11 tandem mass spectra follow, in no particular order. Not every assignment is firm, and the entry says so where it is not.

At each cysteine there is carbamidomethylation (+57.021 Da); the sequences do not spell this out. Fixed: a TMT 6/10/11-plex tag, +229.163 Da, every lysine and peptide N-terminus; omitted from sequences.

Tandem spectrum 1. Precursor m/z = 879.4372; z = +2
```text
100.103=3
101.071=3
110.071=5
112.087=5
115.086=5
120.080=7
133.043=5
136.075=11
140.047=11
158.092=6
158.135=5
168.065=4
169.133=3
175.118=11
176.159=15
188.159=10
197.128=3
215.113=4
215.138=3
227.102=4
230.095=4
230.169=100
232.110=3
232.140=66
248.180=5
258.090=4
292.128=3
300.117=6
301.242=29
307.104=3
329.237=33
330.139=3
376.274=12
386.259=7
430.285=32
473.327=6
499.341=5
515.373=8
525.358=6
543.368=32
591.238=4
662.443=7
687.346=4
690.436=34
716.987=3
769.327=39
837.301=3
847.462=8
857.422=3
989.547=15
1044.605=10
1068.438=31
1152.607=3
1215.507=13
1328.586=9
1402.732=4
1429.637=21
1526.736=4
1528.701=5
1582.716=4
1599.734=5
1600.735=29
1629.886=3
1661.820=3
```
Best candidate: VTLFPSDYQMDGR
Match confidence: confident, 99%
Calculated monoisotopic mass: 1756.8657 Da
Bonds covered: 8 of 12
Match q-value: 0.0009
Assigned peaks: 101.071 -> imm Q, 112.087 -> imm R-NH3, 120.080 -> imm F, 136.075 -> imm Y, 158.092 -> y1-NH3, 175.118 -> y1, 197.128 -> int TL-H2O, 215.113 -> y2-NH3, 215.138 -> int TL, 230.169 -> whole tag, 232.140 -> y2, 292.128 -> int YQ, 300.117 -> int PSD, 301.242 -> a1, 329.237 -> b1, 330.139 -> y3-NH3, 430.285 -> b2, 515.373 -> a3, 525.358 -> b3-H2O, 543.368 -> b3, 591.238 -> int PSDYQ, 662.443 -> a4, 690.436 -> b4, 769.327 -> y6, 989.547 -> b7, 1068.438 -> y9, 1152.607 -> b8, 1215.507 -> y10, 1328.586 -> y11, 1429.637 -> y12, 1526.736 -> b11

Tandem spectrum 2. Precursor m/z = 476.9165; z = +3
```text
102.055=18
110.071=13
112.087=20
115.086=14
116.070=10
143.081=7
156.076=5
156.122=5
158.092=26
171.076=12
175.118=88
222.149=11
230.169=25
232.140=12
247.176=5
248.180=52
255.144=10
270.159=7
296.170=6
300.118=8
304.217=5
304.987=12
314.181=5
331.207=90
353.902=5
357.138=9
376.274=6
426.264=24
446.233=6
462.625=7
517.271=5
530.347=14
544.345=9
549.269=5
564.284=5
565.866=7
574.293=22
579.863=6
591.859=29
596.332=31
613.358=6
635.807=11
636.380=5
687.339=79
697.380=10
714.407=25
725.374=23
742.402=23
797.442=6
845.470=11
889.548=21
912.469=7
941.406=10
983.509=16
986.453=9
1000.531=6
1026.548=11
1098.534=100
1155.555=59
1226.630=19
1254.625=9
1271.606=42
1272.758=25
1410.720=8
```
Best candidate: GRP[Oxidation]GEP[Oxidation]GADGVR
Match confidence: likely, 75%
Other possibilities: other (unlikely, 25%)
Assigned peaks: 102.055 -> imm E, 112.087 -> imm R-NH3, 143.081 -> int P[Oxidation]G-CO, 158.092 -> y1-NH3, 171.076 -> int P[Oxidation]G, 175.118 -> y1, 222.149 -> b2^2, 230.169 -> whole tag, 270.159 -> b3-NH3^2, 300.118 -> int P[Oxidation]GE, 314.181 -> y3-NH3, 331.207 -> y3, 357.138 -> int GEP[Oxidation]G, 426.264 -> b2-NH3, 446.233 -> y4, 517.271 -> y5, 574.293 -> y6, 596.332 -> b4-NH3, 613.358 -> b4, 687.339 -> y7, 714.407 -> a5, 725.374 -> b5-NH3, 742.402 -> b5, 912.469 -> b7, 983.509 -> b8, 986.453 -> y10, 1098.534 -> b9, 1155.555 -> b10, 1226.630 -> a11, 1254.625 -> b11

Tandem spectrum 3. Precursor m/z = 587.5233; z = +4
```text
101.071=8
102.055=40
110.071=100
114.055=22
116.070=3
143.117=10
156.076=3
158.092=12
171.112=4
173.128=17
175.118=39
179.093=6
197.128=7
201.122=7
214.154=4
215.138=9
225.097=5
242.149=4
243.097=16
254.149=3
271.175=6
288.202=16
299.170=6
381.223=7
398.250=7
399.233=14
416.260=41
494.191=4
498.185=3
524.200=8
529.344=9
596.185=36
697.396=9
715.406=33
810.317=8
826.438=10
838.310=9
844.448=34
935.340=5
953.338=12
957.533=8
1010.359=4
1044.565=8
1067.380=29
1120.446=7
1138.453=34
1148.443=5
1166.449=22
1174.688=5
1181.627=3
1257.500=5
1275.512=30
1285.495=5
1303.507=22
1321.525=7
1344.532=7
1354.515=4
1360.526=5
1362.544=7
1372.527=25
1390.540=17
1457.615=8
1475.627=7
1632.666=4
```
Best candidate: unidentified

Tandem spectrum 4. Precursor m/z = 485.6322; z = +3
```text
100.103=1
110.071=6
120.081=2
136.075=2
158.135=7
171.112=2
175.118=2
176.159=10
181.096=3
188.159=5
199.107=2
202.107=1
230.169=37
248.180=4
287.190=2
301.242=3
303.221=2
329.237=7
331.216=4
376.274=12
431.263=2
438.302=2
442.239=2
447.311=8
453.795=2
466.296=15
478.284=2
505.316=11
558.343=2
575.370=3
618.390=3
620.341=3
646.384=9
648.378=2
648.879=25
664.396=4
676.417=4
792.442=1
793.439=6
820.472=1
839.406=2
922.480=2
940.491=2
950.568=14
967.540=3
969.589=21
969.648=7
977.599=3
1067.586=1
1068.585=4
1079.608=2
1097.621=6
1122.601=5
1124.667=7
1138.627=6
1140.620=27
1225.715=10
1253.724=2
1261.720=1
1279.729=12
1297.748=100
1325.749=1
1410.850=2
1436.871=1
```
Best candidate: VHPTLTQAK as its M+2 isotope
Match confidence: confident, 99%
Calculated monoisotopic mass: 1451.8866 Da
Bonds covered: 7 of 8
Assigned peaks: 110.071 -> imm H, 230.169 -> whole tag, 301.242 -> a1, 329.237 -> b1, 376.274 -> y1, 438.302 -> a2, 447.311 -> y2, 466.296 -> b2, 558.343 -> y3-NH3, 575.370 -> y3, 646.384 -> b4-H2O, 664.396 -> b4, 676.417 -> y4, 969.589 -> y7-H2O, 1124.667 -> y8

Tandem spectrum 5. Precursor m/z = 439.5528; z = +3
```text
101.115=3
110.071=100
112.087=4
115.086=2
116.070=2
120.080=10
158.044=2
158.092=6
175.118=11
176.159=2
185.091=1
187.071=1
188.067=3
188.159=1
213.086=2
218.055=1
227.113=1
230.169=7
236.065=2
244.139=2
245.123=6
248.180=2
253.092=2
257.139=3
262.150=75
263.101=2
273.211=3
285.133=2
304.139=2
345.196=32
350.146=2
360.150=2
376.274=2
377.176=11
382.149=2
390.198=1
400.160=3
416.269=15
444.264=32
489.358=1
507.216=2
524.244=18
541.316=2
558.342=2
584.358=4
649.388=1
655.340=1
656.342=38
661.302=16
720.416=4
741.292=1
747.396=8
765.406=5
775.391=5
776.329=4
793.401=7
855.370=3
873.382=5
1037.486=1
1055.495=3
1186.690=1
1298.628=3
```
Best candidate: DVPDHFDSR
Match confidence: confident, 99%
Calculated monoisotopic mass: 1315.6360 Da
Bonds covered: 8 of 8
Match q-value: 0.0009
Assigned peaks: 110.071 -> imm H, 112.087 -> imm R-NH3, 120.080 -> imm F, 158.092 -> y1-NH3, 175.118 -> y1, 185.091 -> int PD-CO, 213.086 -> int PD, 230.169 -> whole tag, 244.139 -> y2-H2O, 245.123 -> y2-NH3, 253.092 -> int DH, 257.139 -> int HF-CO, 262.150 -> y2, 263.101 -> int FD, 285.133 -> int HF, 345.196 -> b1, 350.146 -> int PDH, 360.150 -> y3-NH3, 377.176 -> y3, 400.160 -> int DHF, 416.269 -> a2, 444.264 -> b2, 507.216 -> y4-NH3, 524.244 -> y4, 541.316 -> b3, 656.342 -> b4, 661.302 -> y5, 765.406 -> a5, 775.391 -> b5-H2O, 776.329 -> y6, 793.401 -> b5, 855.370 -> y7-H2O, 873.382 -> y7, 1037.486 -> b7-H2O, 1055.495 -> b7

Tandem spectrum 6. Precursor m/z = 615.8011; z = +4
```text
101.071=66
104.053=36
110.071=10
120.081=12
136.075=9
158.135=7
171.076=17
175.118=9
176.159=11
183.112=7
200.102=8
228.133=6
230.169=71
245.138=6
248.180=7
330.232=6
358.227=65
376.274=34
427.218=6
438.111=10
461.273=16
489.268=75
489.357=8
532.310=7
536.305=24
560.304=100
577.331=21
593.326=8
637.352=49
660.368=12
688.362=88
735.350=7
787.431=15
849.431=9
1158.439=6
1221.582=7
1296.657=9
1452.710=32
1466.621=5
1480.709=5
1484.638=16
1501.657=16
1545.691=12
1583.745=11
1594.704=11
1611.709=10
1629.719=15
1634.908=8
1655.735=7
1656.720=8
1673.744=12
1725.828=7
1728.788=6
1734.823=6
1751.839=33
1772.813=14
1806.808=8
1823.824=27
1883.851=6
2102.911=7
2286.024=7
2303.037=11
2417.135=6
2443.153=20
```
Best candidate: no peptide assigned

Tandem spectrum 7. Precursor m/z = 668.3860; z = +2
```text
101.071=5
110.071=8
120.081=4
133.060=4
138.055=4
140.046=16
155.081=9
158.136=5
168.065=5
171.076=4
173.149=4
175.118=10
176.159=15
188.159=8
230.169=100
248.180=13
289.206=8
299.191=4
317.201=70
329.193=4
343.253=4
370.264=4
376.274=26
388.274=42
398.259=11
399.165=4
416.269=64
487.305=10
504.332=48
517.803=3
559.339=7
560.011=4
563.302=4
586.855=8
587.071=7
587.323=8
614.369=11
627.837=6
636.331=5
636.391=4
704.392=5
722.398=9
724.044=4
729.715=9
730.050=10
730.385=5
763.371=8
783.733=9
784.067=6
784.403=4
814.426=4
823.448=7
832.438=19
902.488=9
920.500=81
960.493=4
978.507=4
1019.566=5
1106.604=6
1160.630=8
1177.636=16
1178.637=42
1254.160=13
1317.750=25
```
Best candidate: SVPTW[Dioxidation]QK
Match confidence: probable, 90%
Calculated monoisotopic mass: 1334.7600 Da
Bonds covered: 6 of 6
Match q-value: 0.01
Assigned peaks: 101.071 -> imm Q, 230.169 -> whole tag, 289.206 -> a1, 317.201 -> b1, 376.274 -> y1, 388.274 -> a2, 398.259 -> b2-H2O, 416.269 -> b2, 487.305 -> y2-NH3, 504.332 -> y2, 614.369 -> b4, 704.392 -> y3-H2O, 722.398 -> y3, 814.426 -> b5-H2O, 823.448 -> y4, 832.438 -> b5, 902.488 -> y5-H2O, 920.500 -> y5, 960.493 -> b6, 1019.566 -> y6

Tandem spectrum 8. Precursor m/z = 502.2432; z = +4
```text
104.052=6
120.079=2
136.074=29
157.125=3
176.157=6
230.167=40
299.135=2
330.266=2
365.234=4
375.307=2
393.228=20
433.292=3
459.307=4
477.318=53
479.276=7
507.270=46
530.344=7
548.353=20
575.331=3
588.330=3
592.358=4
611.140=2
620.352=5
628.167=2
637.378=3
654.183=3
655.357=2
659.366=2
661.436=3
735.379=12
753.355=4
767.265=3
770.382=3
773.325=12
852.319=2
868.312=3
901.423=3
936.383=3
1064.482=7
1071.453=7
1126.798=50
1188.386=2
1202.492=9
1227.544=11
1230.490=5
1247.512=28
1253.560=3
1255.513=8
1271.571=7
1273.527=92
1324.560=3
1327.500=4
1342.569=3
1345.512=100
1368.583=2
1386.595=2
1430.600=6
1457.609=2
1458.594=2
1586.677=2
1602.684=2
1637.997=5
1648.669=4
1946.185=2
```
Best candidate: no confident match

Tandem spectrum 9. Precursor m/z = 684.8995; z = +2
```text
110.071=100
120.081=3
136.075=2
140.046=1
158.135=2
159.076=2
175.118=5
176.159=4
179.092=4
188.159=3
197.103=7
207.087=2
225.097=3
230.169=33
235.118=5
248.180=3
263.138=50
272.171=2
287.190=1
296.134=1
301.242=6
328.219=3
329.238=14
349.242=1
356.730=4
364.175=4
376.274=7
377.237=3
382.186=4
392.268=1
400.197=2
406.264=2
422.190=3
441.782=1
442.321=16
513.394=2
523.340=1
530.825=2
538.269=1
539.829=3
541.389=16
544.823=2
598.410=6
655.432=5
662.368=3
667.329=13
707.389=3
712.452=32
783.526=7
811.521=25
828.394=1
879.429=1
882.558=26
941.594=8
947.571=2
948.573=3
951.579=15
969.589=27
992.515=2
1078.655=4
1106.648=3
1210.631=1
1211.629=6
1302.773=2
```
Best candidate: VLVGGGVASHPF
Match confidence: confident, 99%
Calculated monoisotopic mass: 1367.7764 Da
Bonds covered: 10 of 11
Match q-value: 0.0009
Assigned peaks: 110.071 -> imm H, 120.081 -> imm F, 159.076 -> int AS, 197.103 -> int SH-CO, 207.087 -> int SH-H2O, 225.097 -> int SH, 230.169 -> whole tag, 235.118 -> int HP, 263.138 -> y2, 296.134 -> int ASH, 301.242 -> a1, 329.238 -> b1, 382.186 -> y3-H2O, 400.197 -> y3, 442.321 -> b2, 513.394 -> a3, 541.389 -> b3, 544.823 -> b10-H2O^2, 598.410 -> b4, 655.432 -> b5, 712.452 -> b6, 783.526 -> a7, 811.521 -> b7, 828.394 -> y9, 882.558 -> b8, 941.594 -> a9, 951.579 -> b9-H2O, 969.589 -> b9, 1078.655 -> a10, 1106.648 -> b10

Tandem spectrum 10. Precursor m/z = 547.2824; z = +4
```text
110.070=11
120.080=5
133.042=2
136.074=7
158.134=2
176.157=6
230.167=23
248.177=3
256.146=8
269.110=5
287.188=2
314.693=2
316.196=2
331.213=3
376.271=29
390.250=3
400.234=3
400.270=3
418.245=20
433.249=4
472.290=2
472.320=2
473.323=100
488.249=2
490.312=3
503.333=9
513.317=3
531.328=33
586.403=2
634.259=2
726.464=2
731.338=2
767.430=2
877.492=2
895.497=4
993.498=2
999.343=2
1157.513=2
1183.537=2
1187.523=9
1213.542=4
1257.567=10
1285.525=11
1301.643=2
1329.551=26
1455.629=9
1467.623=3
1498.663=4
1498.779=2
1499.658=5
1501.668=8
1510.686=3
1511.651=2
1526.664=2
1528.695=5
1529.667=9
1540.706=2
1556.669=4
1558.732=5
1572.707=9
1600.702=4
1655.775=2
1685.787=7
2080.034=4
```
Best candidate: TSLPPCAYGDLSALPK and a calcium ion in place of two protons (+37.947 Da), position not fixed by the fragments
Match confidence: probable, 90%
Assigned peaks: 133.042 -> imm C(cam), 136.074 -> imm Y, 230.167 -> whole tag, 331.213 -> b1, 376.271 -> y1, 390.250 -> a2, 400.234 -> b2-H2O, 418.245 -> b2, 473.323 -> y2, 503.333 -> a3, 513.317 -> b3-H2O, 531.328 -> b3, 586.403 -> y3, 726.464 -> y5-H2O, 731.338 -> y11^2, 993.498 -> y7-NH3, 1301.643 -> y10, 1329.551 -> b10, 1501.668 -> a12, 1511.651 -> b12-H2O, 1529.667 -> b12, 1540.706 -> y12-H2O, 1558.732 -> y12, 1572.707 -> a13, 1600.702 -> b13, 1655.775 -> y13

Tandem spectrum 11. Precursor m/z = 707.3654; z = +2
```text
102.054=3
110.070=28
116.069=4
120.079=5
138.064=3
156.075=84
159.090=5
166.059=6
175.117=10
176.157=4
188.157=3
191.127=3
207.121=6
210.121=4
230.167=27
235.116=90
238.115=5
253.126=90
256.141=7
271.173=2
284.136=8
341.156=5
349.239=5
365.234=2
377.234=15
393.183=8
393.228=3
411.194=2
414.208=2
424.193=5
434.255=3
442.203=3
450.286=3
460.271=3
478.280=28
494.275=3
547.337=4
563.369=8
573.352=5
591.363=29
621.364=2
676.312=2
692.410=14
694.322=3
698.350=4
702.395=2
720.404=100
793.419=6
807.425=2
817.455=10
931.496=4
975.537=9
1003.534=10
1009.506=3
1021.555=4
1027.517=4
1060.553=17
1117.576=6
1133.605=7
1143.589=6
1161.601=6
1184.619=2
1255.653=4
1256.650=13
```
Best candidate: FTIEPWGTPH
Match confidence: confident, 99%
Calculated monoisotopic mass: 1412.7291 Da
Bonds covered: 9 of 9
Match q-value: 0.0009
Assigned peaks: 102.054 -> imm E, 110.070 -> imm H, 120.079 -> imm F, 138.064 -> y1-H2O, 156.075 -> y1, 159.090 -> imm W, 230.167 -> whole tag, 235.116 -> y2-H2O, 253.126 -> y2, 256.141 -> int PW-CO, 284.136 -> int PW, 341.156 -> int PWG, 349.239 -> a1, 377.234 -> b1, 393.183 -> y4-H2O, 411.194 -> y4, 442.203 -> int PWGT, 450.286 -> a2, 460.271 -> b2-H2O, 478.280 -> b2, 563.369 -> a3, 573.352 -> b3-H2O, 591.363 -> b3, 676.312 -> y6-H2O, 692.410 -> a4, 694.322 -> y6, 702.395 -> b4-H2O, 720.404 -> b4, 817.455 -> b5, 975.537 -> a6, 1003.534 -> b6, 1060.553 -> b7, 1133.605 -> a8, 1143.589 -> b8-H2O, 1161.601 -> b8

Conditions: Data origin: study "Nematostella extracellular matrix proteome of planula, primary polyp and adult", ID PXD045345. Taxon: Nematostella vectensis. Proteolysis was carried out with trypsin. Instrument for these spectra: Q Exactive.